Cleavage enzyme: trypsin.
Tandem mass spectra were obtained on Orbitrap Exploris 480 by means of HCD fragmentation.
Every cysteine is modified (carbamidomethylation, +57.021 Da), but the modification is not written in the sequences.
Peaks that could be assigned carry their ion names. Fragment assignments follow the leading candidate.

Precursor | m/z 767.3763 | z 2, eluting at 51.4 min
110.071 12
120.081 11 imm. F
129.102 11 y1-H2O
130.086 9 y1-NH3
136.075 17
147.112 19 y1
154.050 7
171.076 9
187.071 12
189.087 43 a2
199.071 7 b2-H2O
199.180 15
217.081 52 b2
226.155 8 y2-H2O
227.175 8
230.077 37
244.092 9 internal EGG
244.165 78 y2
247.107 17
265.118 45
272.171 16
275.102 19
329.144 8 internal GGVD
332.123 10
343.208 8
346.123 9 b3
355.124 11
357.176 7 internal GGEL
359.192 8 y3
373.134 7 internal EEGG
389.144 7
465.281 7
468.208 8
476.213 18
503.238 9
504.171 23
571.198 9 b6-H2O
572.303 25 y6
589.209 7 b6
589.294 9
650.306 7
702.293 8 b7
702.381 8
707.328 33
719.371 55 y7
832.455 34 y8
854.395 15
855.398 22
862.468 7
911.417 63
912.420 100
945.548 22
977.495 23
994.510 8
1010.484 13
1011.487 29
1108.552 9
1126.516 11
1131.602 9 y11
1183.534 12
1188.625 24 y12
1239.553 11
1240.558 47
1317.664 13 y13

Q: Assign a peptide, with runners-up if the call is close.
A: SEEGGELIFGGVDPK
Confidence in the match: confident
Likely interfering peptide: EYGGDVGFGFCAPR/2 at m/z 766.33, with y2 = 272.171, y3 = 343.208, y4 = 503.238, y5 = 650.306, y6 = 707.328, y7 = 854.395, y8 = 911.417, y9 = 1010.484, y12 = 1239.553